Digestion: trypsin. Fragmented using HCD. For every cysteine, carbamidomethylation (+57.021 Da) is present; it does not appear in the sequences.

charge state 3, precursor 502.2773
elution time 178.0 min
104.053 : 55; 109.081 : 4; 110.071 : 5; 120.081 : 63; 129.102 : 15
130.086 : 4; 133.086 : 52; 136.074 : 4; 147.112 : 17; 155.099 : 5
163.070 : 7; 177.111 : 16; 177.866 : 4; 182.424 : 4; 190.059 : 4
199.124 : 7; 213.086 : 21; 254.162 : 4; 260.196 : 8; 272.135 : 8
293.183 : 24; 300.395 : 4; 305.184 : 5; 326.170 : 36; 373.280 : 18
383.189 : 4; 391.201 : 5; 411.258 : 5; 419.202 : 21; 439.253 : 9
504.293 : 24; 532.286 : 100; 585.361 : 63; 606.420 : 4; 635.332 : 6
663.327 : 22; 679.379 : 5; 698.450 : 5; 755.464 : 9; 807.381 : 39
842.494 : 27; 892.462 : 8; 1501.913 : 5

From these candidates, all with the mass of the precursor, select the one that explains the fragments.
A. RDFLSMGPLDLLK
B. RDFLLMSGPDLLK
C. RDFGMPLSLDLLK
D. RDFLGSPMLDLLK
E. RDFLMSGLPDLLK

The answer is E. Matches among the b and y ions: 9 for A, 8 for B, 5 for C, 6 for D and 13 for E.

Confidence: very strong, 99%
Labelled peaks: 104.053: Imm-M | 120.081: Imm-F | 129.102: y1-H2O | 130.086: y1-NH3 | 147.112: y1 | 213.086: internal-PD | 260.196: y2 | 272.135: b2 | 293.183: y5^2 | 326.170: internal-LPD | 373.280: y3 | 383.189: internal-GLPD | 419.202: b3 | 439.253: internal-LPDL | 504.293: a4 | 532.286: b4 | 585.361: y5 | 635.332: a5 | 663.327: b5 | 698.450: y6 | 755.464: y7 | 807.381: b7 | 842.494: y8